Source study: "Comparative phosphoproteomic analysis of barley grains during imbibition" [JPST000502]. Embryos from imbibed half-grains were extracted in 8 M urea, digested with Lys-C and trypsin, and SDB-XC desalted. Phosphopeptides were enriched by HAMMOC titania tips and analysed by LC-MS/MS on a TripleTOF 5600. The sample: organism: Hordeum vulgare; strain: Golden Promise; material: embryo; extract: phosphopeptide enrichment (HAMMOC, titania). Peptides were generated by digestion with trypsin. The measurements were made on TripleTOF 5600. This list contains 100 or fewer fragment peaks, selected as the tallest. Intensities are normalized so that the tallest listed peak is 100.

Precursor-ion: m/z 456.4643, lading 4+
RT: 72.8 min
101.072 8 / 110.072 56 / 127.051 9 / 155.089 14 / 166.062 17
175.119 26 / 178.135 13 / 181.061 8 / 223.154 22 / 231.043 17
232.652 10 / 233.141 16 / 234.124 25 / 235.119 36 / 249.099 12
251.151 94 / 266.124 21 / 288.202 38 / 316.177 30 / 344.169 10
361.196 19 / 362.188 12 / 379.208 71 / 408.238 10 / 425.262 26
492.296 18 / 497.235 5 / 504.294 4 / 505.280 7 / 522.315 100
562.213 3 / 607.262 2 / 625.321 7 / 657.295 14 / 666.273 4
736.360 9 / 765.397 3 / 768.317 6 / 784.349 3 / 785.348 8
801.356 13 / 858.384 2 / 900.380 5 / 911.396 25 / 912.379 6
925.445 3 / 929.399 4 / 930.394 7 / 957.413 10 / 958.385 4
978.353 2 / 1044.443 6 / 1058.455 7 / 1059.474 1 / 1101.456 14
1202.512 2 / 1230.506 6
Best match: LHQITGDQC[+305.0682]PHLR [strong]
Precursor mass error: +1.7 ppm; Matched intensity: 66%; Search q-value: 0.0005; Residues whose order the peaks leave open: L1-H2, G6-D7
What each peak is:
101.072	immonium Q
110.072	immonium H
175.119	y1
223.154	a2
233.141	b2-H2O
235.119	int. PH
251.151	b2
266.124	int. HQ
288.202	y2
361.196	b3-H2O
362.188	b3-NH3
379.208	b3
408.238	y3-NH3
425.262	y3
492.296	b4
505.280	y4-NH3
522.315	y4
666.273	y9²⁺
765.397	b7
768.317	b11²⁺
930.394	y5
1058.455	y6
1230.506	y8